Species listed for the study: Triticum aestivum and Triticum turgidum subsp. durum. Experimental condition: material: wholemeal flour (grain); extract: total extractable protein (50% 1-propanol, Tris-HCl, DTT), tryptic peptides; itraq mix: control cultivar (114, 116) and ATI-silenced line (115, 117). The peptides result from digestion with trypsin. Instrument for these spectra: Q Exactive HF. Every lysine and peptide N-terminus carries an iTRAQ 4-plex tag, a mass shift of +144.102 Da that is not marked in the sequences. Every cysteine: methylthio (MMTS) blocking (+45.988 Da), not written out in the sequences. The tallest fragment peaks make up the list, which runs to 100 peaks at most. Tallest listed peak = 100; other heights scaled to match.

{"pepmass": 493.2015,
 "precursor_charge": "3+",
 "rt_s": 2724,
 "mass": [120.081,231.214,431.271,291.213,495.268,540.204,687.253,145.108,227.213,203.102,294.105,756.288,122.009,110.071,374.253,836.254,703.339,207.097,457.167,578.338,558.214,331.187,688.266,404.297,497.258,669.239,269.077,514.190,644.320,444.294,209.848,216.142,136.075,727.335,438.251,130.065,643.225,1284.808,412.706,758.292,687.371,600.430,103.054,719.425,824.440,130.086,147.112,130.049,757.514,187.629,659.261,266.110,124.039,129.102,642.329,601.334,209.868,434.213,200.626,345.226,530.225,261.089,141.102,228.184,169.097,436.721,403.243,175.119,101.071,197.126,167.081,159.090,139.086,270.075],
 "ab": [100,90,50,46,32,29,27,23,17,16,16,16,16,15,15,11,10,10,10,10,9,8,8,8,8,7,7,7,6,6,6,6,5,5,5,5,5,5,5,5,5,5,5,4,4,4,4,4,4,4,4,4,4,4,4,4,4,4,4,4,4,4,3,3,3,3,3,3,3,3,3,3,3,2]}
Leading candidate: CYTECFGM(ox)K (secure)
Mods: oxidation on M8 | Formula: C56[13C]6H96N12[15N]2O17S5 | Precursor error: +0.2 ppm | Observed mass: 1476.583 Da | Stretches of unproven order: none
Fragment assignments:
  120.081 immonium F
  136.075 immonium Y
  145.108 intact tag
  266.110 a1
  291.213 y1
  294.105 b1
  374.253 y2-CH4SO
  431.271 y3-CH4SO
  438.251 y2
  457.167 b2
  495.268 y3
  530.225 a3
  540.204 b3-H2O
  558.214 b3
  578.338 y4-CH4SO
  659.261 a4
  687.253 b4
  727.335 y5-CH4SO
  836.254 b5